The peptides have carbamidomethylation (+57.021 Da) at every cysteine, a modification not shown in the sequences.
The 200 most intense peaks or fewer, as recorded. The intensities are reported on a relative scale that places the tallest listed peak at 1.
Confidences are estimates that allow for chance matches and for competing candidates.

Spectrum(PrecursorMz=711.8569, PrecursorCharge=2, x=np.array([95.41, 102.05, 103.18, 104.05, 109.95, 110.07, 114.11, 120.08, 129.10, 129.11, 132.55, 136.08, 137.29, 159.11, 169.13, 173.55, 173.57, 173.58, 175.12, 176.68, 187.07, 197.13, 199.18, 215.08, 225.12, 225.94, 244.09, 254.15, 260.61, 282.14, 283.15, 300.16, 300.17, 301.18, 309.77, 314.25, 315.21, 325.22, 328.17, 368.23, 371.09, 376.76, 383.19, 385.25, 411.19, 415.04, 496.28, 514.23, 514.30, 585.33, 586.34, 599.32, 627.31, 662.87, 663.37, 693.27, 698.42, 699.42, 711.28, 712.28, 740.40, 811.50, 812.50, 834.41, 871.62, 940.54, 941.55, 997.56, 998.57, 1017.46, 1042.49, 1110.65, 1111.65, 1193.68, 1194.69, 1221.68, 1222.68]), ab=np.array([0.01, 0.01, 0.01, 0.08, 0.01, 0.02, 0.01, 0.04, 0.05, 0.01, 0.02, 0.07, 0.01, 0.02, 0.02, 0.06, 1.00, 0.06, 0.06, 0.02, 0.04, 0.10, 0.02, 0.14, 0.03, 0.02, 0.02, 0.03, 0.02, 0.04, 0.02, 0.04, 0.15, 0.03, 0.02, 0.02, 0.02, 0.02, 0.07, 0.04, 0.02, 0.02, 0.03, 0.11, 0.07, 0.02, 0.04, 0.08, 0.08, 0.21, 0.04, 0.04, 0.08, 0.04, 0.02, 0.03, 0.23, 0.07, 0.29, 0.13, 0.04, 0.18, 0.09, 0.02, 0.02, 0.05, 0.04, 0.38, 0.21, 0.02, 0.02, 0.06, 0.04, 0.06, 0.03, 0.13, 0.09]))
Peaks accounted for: immonium E 102.05; immonium M 104.05; y1 175.12; internal GE 187.07; b2-H3PO4 215.08; internal IGE-H2O 282.14; internal IGE 300.16; b3-H3PO4 328.17; y3-NH3 368.23; y3 385.25; b5-H3PO4 514.23; y4 514.30; y5 585.33; y5+i 586.34; b6-H3PO4 627.31; precursor-H3PO4^2 662.87; precursor-H3PO4^2+i 663.37; y6 698.42; y6+i 699.42; b7-H3PO4 740.40; y7 811.50; y7+i 812.50; y8 940.54; y8+i 941.55; y9 997.56; y9+i 998.57; y10 1110.65; y10+i 1111.65; y11-H3PO4 1193.68; y11-H3PO4+i 1194.69
ID: MT(ph)IGEIIAEPLR
Assignment confidence: almost certain, 99%
Modified residues: phosphorylation on T2
Precursor error: +0.2 ppm
Intensity explained: 47%
Backbone bonds with an ion: 9 of 11
Neutral mass: 1421.699 Da
Order not shown by the fragments: M1-T2, P10-L11

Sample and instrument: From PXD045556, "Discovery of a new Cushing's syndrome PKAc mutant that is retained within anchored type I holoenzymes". Species listed for the study: Escherichia coli and Homo sapiens. Sample conditions: material: purified recombinant PKA catalytic subunit; genotype: PKAc W196G; method: nano-LC C18, Orbitrap Fusion, HCD DDA.